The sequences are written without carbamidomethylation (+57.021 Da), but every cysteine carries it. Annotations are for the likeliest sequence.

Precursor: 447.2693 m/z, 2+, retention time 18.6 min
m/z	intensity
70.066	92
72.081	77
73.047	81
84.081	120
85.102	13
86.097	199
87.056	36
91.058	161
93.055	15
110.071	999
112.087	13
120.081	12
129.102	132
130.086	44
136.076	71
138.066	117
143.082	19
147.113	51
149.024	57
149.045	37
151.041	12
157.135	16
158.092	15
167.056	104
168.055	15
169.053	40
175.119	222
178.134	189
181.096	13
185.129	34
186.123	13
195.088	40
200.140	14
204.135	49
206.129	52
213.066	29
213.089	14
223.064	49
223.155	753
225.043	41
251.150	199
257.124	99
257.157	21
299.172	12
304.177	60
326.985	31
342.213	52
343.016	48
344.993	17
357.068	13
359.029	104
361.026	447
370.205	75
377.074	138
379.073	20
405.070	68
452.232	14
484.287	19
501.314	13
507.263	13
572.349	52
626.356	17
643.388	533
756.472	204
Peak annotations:
72.081 → Imm-V
86.097 → Imm-L/I
87.056 → Imm-N
110.071 → Imm-H
112.087 → Imm-R-NH3
143.082 → int. AA
157.135 → int. IA-CO
158.092 → y1-NH3
175.119 → y1
185.129 → int. IA
223.155 → a2
251.150 → b2
257.124 → int. AAN
257.157 → y2-NH3
299.172 → int. ANL
304.177 → b3-H2O
370.205 → int. IAAN
484.287 → y4-NH3
501.314 → y4
507.263 → b5
572.349 → y5
626.356 → y6-NH3
643.388 → y6
756.472 → y7
Putative peptide: HIAANLVR (0.99)
Mods: none | Chemical formula: C39H68N14O10 | Calculated mass: 892.5243 Da | Error: -0.3 ppm | Bonds covered: 6 of 7 | Order not fixed by the main ion series: L6-V7

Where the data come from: Organism(s): Hyphomicrobium sp. MC8b. Recorded for this sample: strain: MC8b; material: cells; medium: mineral minimal medium; time: exponential phase; genome: PRJEB40967. Enzyme: trypsin. The mass spectrometer used for acquisition was Q Exactive HF.